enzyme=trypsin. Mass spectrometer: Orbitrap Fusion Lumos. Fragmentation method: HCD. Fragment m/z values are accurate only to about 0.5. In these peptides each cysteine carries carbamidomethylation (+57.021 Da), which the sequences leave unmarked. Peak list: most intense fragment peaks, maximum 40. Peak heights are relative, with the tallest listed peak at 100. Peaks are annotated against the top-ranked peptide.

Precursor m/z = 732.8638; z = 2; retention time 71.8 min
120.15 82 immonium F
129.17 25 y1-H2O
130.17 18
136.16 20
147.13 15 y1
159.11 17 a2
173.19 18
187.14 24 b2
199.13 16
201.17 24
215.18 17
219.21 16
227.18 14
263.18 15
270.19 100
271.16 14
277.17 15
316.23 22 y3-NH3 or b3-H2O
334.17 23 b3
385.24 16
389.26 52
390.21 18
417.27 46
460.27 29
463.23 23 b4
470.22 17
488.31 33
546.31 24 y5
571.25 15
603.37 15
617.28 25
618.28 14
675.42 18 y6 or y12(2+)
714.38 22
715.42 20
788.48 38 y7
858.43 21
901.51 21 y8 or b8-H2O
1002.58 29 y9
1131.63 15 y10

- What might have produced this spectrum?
  - DAFETILENVEGK	0.99

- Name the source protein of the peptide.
  GTP cyclohydrolase 1 (A0A913Y1Z1), residues 46 to 58.

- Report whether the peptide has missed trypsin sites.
  Missed sites: 0.

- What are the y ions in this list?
  y1, y5, y7, y9 and y10.